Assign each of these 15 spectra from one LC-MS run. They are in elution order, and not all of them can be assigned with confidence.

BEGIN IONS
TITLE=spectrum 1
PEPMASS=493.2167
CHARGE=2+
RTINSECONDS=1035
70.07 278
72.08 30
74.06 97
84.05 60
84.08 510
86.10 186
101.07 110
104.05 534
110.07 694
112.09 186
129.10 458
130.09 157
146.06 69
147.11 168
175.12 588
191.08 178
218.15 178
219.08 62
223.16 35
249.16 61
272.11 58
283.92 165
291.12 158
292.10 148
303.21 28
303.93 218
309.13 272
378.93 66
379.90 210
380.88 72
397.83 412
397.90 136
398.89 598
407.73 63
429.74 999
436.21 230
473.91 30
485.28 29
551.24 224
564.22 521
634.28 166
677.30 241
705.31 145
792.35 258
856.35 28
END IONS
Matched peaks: {"imm H": 110.07, "y1": 175.12, "y5": 564.22, "b3": 309.13, "y6": 677.30, "imm L/I": 86.10, "imm R-17": 112.09, "b3-18": 291.12, "b3-17": 292.10}
ID: GNHIGGC[Carbamidomethyl]DR
Assignment confidence: 0.90
Modified residues: carbamidomethylation on C7; Molecular formula: C37H60N16O14S; Precursor mass error: -0.7 ppm; Intensity explained: 30%; Organism: Arabidopsis thaliana; Stretches of unproven order: G1-H3, G5-D8

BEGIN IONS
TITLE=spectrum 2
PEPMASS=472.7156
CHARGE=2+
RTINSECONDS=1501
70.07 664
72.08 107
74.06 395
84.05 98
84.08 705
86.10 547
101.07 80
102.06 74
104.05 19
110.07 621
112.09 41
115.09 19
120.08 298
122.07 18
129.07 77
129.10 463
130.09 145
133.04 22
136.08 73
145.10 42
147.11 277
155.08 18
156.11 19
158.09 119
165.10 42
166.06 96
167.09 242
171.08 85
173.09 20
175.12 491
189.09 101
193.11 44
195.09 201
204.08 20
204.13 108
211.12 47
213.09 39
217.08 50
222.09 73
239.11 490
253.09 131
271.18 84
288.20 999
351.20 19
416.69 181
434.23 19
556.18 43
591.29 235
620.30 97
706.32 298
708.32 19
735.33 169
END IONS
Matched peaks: {"y2": 288.20, "imm H": 110.07, "imm L/I": 86.10, "y1": 175.12, "b2": 239.11, "a1": 74.06, "y6": 706.32, "y5": 591.29, "internal HD": 253.09, "y1-17": 158.09, "y2-17": 271.18, "a2": 211.12, "imm R-17": 112.09, "imm M": 104.05}
ID: THDGMDLR
Assignment confidence: 0.95
Modified residues: none; Molecular formula: C37H61N13O14S; Precursor mass error: -1.6 ppm; Intensity explained: 48%; Stretches of unproven order: T1-H2, G4-D6

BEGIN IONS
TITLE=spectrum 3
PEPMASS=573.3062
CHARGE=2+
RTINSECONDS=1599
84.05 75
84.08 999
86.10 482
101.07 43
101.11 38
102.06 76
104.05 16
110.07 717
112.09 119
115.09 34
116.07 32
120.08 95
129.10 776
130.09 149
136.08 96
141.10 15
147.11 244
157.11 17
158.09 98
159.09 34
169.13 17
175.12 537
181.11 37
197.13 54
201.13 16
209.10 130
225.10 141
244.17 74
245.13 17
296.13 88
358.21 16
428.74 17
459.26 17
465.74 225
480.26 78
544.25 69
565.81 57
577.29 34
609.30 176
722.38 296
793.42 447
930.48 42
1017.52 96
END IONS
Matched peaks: {"imm K-17": 84.08, "imm H": 110.07, "y1": 175.12, "imm L/I": 86.10, "y7": 793.42, "y6": 722.38, "y8^2+": 465.74, "y5": 609.30, "internal SH": 225.10, "internal HA": 209.10, "imm R-17": 112.09, "y1-17": 158.09, "y9": 1017.52, "imm F": 120.08, "internal SHA": 296.13, "y4": 480.26, "imm E": 102.06, "imm E-18": 84.05, "y8": 930.48, "a1": 101.11, "internal HA-28": 181.11, "y2-17": 245.13, "y1-18": 157.11}
ID: KSHAIEAFSR
Assignment confidence: 0.99
Modified residues: none; Molecular formula: C50H80N16O15; Precursor mass error: -0.9 ppm; Intensity explained: 74%; Organism: Arabidopsis thaliana; Stretches of unproven order: A7-S9

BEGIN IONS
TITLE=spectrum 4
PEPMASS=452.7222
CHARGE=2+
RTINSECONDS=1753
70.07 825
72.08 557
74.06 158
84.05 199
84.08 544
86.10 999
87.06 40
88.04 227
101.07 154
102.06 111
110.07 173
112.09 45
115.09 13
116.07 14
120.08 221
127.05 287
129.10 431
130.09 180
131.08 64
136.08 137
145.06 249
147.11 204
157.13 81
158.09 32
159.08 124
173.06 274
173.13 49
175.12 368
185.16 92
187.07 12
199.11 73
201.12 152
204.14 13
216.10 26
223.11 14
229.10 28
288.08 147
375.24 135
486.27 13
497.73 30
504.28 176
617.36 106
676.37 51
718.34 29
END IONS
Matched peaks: {"imm L/I": 86.10, "imm V": 72.08, "y1": 175.12, "b2": 173.06, "a2": 145.06, "a1": 88.04, "imm E-18": 84.05, "y4": 504.28, "imm T": 74.06, "internal TV": 201.12, "b3": 288.08, "y3": 375.24, "imm E": 102.06, "y5": 617.36, "internal TV-28": 173.13, "imm R-17": 112.09, "y1-17": 158.09, "y4-18": 486.27}
ID: DGDIETVR
Assignment confidence: 0.75
Other contenders: DGDLETVR (confidence 0.25)
The I/L forms fit the peaks equally well.

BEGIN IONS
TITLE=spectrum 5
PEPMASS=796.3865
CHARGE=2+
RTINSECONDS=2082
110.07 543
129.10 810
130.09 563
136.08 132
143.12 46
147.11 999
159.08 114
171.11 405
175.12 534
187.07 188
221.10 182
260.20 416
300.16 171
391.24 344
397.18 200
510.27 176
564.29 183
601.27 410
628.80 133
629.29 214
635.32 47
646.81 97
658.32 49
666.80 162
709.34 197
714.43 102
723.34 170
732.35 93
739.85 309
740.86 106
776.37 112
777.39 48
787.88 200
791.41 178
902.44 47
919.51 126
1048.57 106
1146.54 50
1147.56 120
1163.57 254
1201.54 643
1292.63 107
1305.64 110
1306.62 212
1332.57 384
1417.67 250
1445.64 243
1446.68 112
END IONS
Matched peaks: {"y1": 147.11, "y1-18": 129.10, "b10": 1201.54, "y1-17": 130.09, "y2": 260.20, "b10^2+": 601.27, "b2": 171.11, "b11": 1332.57, "y3": 391.24, "y12^2+": 739.85, "y9": 1163.57, "a12": 1417.67, "b12": 1445.64, "prec-17^2+": 787.88, "internal GE": 187.07, "y6": 791.41, "b3": 300.16, "b12^2+": 723.34, "b11^2+": 666.80, "y7": 919.51, "internal GE-28": 159.08, "y10": 1292.63, "y10^2+": 646.81, "y9-17": 1146.54, "y5": 635.32, "a2": 143.12}
ID: LGEEDEKREDMLK
Assignment confidence: 0.99
Modified residues: none; Molecular formula: C65H110N18O26S; Precursor mass error: +1.6 ppm; Intensity explained: 67%; Stretches of unproven order: D5-E6, E9-D10

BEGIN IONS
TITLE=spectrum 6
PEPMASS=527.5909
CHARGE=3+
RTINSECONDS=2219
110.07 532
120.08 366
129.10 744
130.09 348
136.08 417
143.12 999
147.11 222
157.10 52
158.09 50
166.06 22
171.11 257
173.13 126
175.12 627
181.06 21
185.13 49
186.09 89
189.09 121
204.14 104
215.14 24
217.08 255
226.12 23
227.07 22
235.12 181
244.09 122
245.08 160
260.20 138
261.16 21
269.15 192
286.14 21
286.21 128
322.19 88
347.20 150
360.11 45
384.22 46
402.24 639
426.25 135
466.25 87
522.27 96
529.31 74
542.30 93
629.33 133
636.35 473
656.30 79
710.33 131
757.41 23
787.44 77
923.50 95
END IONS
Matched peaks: {"a2": 143.12, "y1-18": 129.10, "y4": 402.24, "imm H": 110.07, "y6": 636.35, "y1-17": 130.09, "b2": 171.11, "internal DE-28": 217.08, "y1": 147.11, "internal PH": 235.12, "internal DE": 245.08, "internal DQ": 244.09, "y2": 204.14, "y5-17": 522.27, "y9": 923.50, "y4-18": 384.22, "internal DED": 360.11, "internal DE-18": 227.07, "b3": 286.14}
ID: GLDEDQSSIPHPTGK
Assignment confidence: 0.99
Modified residues: none; Molecular formula: C66H105N19O26; Precursor mass error: +1.9 ppm; Intensity explained: 60%; Stretches of unproven order: G1-L2, E4-Q6, S7-I9, P10-H11, P12-T13

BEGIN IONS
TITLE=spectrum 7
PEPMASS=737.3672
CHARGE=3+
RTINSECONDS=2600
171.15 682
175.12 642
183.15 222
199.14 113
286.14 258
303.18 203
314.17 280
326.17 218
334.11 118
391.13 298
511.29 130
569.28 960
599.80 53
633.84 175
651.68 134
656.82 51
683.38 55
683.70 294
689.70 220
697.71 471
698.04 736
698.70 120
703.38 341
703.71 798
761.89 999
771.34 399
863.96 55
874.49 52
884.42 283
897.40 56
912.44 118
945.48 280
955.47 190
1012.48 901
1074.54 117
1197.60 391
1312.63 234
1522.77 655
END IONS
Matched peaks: {"y14^2+": 761.89, "y4": 569.28, "y9": 1012.48, "a2": 171.15, "y14": 1522.77, "y1": 175.12, "y6": 771.34, "y11": 1197.60, "internal DAM[Oxidation]G": 391.13, "y7": 884.42, "b3": 314.17, "internal VDA": 286.14, "y12": 1312.63, "internal PID": 326.17, "y2": 303.18, "y8": 955.47, "internal PIDGK": 511.29, "internal DAM[Oxidation]": 334.11, "b2": 199.14, "b12^2+": 599.80, "y12^2+": 656.82}
ID: VVDAM[Oxidation]GVPIDGKGALSDHEQR
Assignment confidence: 0.99
Modified residues: oxidation on M5; Molecular formula: C92H152N28O33S; Precursor mass error: +0.0 ppm; Intensity explained: 66%; Stretches of unproven order: A4-V7, P8-I9, G11-K12, S16-D17, H18-E19

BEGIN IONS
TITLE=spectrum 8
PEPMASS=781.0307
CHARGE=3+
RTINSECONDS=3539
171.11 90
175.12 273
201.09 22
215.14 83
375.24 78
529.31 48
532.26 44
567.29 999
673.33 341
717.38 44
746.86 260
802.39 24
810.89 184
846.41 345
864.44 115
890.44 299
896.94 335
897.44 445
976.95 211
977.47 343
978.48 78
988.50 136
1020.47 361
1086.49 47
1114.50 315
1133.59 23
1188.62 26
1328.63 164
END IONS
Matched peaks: {"y10^2+": 567.29, "y16^2+ 13C": 897.44, "y18^2+": 1020.47, "y15^2+": 846.41, "y12^2+": 673.33, "y16^2+": 896.94, "y20^2+": 1114.50, "y8": 890.44, "y1": 175.12, "y13^2+": 746.86, "y17^2+": 976.95, "y14^2+": 810.89, "y12-17": 1328.63, "b2": 171.11, "y3": 375.24, "y10": 1133.59, "internal AE": 201.09}
ID: IGMSC[Carbamidomethyl]TAQFPDSRPSMAEVTR
Assignment confidence: 0.99
Modified residues: carbamidomethylation on C5; Molecular formula: C96H157N29O33S3; Precursor mass error: +1.8 ppm; Intensity explained: 83%; Stretches of unproven order: P10-D11, S12-R13, P14-E18, V19-T20

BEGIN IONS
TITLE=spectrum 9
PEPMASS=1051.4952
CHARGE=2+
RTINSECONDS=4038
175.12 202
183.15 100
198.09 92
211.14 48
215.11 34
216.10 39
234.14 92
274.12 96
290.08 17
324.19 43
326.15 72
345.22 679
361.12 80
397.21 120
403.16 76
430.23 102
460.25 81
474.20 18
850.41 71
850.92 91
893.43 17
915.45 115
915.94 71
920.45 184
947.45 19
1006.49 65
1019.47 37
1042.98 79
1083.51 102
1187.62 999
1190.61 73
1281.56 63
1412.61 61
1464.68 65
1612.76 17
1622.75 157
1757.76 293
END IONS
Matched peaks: {"y3": 345.22, "b15": 1757.76, "y1": 175.12, "y8": 920.45, "y9": 1083.51, "b2": 274.12, "y15^2+ 13C": 850.92, "y4": 460.25, "internal C[Carbamidomethyl]EA": 361.12, "prec-17^2+": 1042.98, "b3": 403.16, "y15^2+": 850.41, "y13-17": 1464.68, "b9": 1019.47, "y2-17": 215.11, "b4": 474.20, "internal C[Carbamidomethyl]E": 290.08}
ID: IC[Carbamidomethyl]EAFGANRYPFSEDLGR
Assignment confidence: 0.90
Modified residues: carbamidomethylation on C2; Molecular formula: C92H136N26O29S; Precursor mass error: +3.4 ppm; Intensity explained: 48%; Stretches of unproven order: I1-C2, F5-R9, P11-E14, L16-G17

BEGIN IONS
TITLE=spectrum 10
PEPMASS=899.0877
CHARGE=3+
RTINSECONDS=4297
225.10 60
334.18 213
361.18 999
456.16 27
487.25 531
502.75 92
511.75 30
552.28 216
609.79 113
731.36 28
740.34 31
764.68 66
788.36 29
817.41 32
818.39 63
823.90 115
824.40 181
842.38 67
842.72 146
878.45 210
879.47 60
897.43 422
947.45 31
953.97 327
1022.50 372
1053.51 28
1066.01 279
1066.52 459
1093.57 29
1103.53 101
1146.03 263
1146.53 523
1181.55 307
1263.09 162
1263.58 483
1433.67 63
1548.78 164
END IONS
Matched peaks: {"y3": 361.18, "y18^2+ 13C": 1146.53, "y17^2+ 13C": 1066.52, "y14^2+": 897.43, "y16^2+": 1022.50, "y15^2+": 953.97, "y19^2+": 1181.55, "y17^2+": 1066.01, "y18^2+": 1146.03, "y9^2+": 552.28, "b3": 334.18, "y13^2+ 13C": 824.40, "y20^2+": 1263.09, "y20^3+ 13C": 842.72, "y13^2+": 823.90, "y10^2+": 609.79, "y20^3+": 842.38, "y7": 818.39, "internal SH": 225.10, "y8": 947.45, "internal AC[Carbamidomethyl]SH": 456.16}
ID: AVYAC[Carbamidomethyl]SHLFWLEDRETIQDGER
Assignment confidence: 0.99
Modified residues: carbamidomethylation on C5; Molecular formula: C118H175N33O38S; Precursor mass error: -3.1 ppm; Intensity explained: 73%; Stretches of unproven order: A1-V2, W10-E12, T16-D19, G20-R22

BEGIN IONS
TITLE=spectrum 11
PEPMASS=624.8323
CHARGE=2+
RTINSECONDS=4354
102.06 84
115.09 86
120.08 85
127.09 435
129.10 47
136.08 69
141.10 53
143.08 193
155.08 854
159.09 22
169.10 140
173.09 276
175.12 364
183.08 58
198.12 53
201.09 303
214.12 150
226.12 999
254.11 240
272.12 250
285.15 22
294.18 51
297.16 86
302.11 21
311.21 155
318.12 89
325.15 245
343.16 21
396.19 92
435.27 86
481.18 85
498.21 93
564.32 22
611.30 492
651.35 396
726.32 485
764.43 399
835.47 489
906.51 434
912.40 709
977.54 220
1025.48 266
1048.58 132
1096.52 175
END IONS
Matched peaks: {"y7": 835.47, "y8": 906.51, "y6": 764.43, "y5": 651.35, "y1": 175.12, "b2": 201.09, "a2": 173.09, "b3": 272.12, "b4-18": 325.15, "b3-18": 254.11, "y9": 977.54, "internal AA": 143.08, "internal AAA": 214.12, "y10": 1048.58, "b5-18": 396.19, "y3": 435.27, "internal AA-28": 115.09, "imm F": 120.08, "a1": 102.06, "b2-18": 183.08, "y4": 564.32, "internal AAAA": 285.15, "b4": 343.16}
ID: EAAAAALSEFIR
Assignment confidence: 0.99
Modified residues: none; Molecular formula: C55H89N15O18; Precursor mass error: -0.8 ppm; Intensity explained: 46%; Stretches of unproven order: E1-A2, F10-I11
Probable co-eluting peptide: GPALWDIYC[Carbamidomethyl]R (2+, m/z 625.80): b2 155.08, b3 226.12, y3 498.21, y4 611.30, y5 726.32, y6 912.40, y7 1025.48, y8 1096.52

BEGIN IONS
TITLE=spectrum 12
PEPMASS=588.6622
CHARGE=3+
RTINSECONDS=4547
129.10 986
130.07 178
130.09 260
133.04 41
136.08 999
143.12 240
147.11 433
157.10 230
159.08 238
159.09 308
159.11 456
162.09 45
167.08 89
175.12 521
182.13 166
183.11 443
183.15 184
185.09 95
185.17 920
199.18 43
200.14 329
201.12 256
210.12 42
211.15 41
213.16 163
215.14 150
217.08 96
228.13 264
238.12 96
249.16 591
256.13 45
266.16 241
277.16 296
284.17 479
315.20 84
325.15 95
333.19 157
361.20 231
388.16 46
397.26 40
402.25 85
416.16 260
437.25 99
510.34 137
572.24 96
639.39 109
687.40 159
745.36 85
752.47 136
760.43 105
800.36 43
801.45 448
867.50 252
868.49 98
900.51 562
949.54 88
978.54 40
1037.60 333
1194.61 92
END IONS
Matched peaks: {"y1-18": 129.10, "a2": 185.17, "y2": 284.17, "y1": 147.11, "y9": 1037.60, "internal PSAC[Carbamidomethyl]": 416.16, "y1-17": 130.09, "y7": 867.50, "y2-18": 266.16, "b2": 213.16, "y4": 510.34, "y6": 752.47, "internal PSA-18": 238.12, "internal AC[Carbamidomethyl]VG": 388.16, "internal PSA": 256.13, "imm C(cam)": 133.04, "y3": 397.26}
ID: VIPSAC[Carbamidomethyl]VGIDLELLHK
Assignment confidence: 0.99
Modified residues: carbamidomethylation on C6; Molecular formula: C79H134N20O23S; Precursor mass error: -0.2 ppm; Intensity explained: 35%; Stretches of unproven order: V1-I2, P3-V7, G8-I9, L11-E12

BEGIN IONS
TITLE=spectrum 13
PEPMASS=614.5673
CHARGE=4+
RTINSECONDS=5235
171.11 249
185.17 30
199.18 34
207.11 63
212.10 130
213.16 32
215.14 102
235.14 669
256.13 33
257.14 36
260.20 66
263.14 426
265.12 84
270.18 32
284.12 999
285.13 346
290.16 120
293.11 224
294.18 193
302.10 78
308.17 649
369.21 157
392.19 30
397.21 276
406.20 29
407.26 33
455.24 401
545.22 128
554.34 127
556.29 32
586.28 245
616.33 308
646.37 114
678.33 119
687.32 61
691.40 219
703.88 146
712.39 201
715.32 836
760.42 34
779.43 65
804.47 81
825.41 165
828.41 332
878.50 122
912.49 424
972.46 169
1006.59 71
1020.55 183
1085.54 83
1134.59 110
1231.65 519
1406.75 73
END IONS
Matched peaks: {"internal PGE": 284.12, "b6": 715.32, "b3": 308.17, "y10": 1231.65, "b4": 455.24, "internal HF": 285.13, "b7": 828.41, "y10^2+": 616.33, "internal ELPG": 397.21, "b2": 171.11, "b5": 586.28, "y5": 691.40, "y8": 1020.55, "internal PN": 212.10, "internal HFME": 545.22, "y4": 554.34, "b3-18": 290.16, "internal PNSELH": 678.33, "y9": 1134.59, "y6": 804.47, "y2": 260.20, "internal HF-28": 257.14, "y3": 407.26}
ID: AVHFMELPGEIPNSELHFFIK
Assignment confidence: 0.99
Modified residues: none; Molecular formula: C116H171N27O30S; Precursor mass error: -0.2 ppm; Intensity explained: 62%; Stretches of unproven order: A1-V2, P8-I11, S14-E15, I20-K21
Probable co-eluting peptide: AVVYVYELIDGEVKVDKIEFK (4+, m/z 614.84): b3 270.18, y2 294.18, y6 779.43, y7 878.50, y8 1006.59, y12 1406.75

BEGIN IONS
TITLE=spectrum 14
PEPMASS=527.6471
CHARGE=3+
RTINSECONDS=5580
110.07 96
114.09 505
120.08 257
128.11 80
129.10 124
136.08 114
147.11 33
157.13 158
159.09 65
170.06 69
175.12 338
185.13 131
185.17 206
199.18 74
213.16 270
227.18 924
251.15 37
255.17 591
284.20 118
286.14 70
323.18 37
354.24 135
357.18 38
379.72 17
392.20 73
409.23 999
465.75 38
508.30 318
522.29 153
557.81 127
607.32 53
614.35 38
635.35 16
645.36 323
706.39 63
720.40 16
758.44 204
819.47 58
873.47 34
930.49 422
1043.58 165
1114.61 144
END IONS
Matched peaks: {"y3": 409.23, "a2": 227.18, "b2": 255.17, "a1": 114.09, "y8": 930.49, "y1": 175.12, "y5": 645.36, "y4": 508.30, "internal LV": 213.16, "internal LV-28": 185.17, "y6": 758.44, "y9": 1043.58, "internal LA-28": 157.13, "y9^2+": 522.29, "y10": 1114.61, "b3": 354.24, "internal LA": 185.13, "y10^2+": 557.81, "internal VLA": 284.20, "imm H": 110.07, "y3-17": 392.20, "internal LGD": 286.14, "y8^2+": 465.75, "y11^2+": 614.35, "internal ALGD": 357.18, "y5^2+": 323.18, "internal LH": 251.15, "y7": 873.47, "y6^2+": 379.72}
ID: [Acetyl]-VLVLALGDLHVPHR
Assignment confidence: 0.99
Modified residues: acetylation on the N-terminus; Molecular formula: C73H121N21O18; Precursor mass error: -0.2 ppm; Intensity explained: 87%; Organism: Arabidopsis thaliana; Stretches of unproven order: V1-L2, P12-H13

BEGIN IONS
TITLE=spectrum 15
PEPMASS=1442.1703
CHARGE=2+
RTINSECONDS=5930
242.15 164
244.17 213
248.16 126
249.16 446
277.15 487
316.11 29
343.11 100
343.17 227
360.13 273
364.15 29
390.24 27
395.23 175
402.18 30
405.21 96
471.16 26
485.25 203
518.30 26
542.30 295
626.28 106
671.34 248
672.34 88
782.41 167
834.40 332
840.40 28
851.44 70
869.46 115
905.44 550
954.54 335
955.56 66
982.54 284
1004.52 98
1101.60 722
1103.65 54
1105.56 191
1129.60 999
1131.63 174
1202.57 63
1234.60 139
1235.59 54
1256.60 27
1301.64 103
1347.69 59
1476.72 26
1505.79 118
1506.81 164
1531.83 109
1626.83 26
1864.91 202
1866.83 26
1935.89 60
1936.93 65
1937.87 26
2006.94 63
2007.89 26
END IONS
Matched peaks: {"y7": 905.44, "b2": 277.15, "a2": 249.16, "y6": 834.40, "y4": 542.30, "internal QC[Carbamidomethyl]A": 360.13, "y5": 671.34, "y9": 1105.56, "y3": 395.23, "y10": 1234.60, "y2": 248.16, "y8": 1004.52, "internal YLQ": 405.21, "y17": 2006.94, "y16": 1935.89, "y11": 1347.69, "internal LQC[Carbamidomethyl]": 402.18, "internal AYE": 364.15, "b3": 390.24, "b4": 518.30, "y12": 1476.72}
ID: LYLQC[Carbamidomethyl]AQAANNC[Carbamidomethyl]ELETVAYEFFTK
Assignment confidence: 0.99
Modified residues: carbamidomethylation on C5 and carbamidomethylation on C12; Molecular formula: C128H191N31O41S2; Precursor mass error: +0.2 ppm; Intensity explained: 42%; Stretches of unproven order: L1-Y2, C5-Q7, A9-C12, T23-K24

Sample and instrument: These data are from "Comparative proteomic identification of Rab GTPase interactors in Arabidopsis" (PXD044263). The origin of the sample is Arabidopsis thaliana. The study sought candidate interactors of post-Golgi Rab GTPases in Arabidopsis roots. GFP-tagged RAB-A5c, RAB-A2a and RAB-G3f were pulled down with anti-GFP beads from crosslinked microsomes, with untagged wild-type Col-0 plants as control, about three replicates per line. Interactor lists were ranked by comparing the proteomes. Sample conditions: strain: Col-0; material: roots; treatment: naphthyl acetic acid; dose: 5 µM; time: 3 days after treatment (17 days growth); medium: 0.3x Murashige and Skoog, 1% sucrose, liquid; extract: anti-GFP co-immunoprecipitation of crosslinked microsomes. Enzymatic digestion was performed using trypsin. Acquired on Q Exactive.